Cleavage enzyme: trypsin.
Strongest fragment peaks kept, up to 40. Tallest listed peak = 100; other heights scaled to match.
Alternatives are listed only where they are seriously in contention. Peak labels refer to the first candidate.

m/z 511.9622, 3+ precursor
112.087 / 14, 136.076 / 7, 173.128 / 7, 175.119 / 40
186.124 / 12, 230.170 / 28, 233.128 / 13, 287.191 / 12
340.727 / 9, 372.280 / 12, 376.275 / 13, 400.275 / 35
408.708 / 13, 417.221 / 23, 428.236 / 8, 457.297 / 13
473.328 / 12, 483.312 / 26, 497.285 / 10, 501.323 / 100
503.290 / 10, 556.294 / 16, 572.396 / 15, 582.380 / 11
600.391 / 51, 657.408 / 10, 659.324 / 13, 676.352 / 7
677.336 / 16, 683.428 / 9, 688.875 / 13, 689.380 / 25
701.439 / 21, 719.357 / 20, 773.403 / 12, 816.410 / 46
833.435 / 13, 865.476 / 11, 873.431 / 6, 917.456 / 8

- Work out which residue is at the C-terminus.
  It is arginine (R).

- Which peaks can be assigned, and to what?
  175.12 is y1 +R, 833.44 is y6, 417.22 is y6++, 287.19 is b1 +(tmt)-G, 400.28 is b2 +L, 501.32 is b3 +T, 600.39 is b4 +V, 701.44 is b5 +T, 428.24 is y3-NH3, 556.29 is y4-NH3, 719.36 is y5-NH3, 816.41 is y6-NH3, 408.71 is y6-NH3++, 917.46 is y7-NH3, 483.31 is b3-H2O, 582.38 is b4-H2O, 683.43 is b5-H2O, 372.28 is a2, 473.33 is a3, 572.40 is a4, 659.32 is int PYQNR, 112.09 is imm. R-NH3, 136.08 is imm. Y, 230.17 is tag ion

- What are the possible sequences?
  1. (tmt)-GLTVTPYQNRR, 99%

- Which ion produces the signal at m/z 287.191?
  The peak at m/z 287.191 is assigned to b1, which represents the first residue (G), charge 1+.

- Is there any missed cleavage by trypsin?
  1, on the C-terminal side of R10.

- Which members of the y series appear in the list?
  y1 and y6.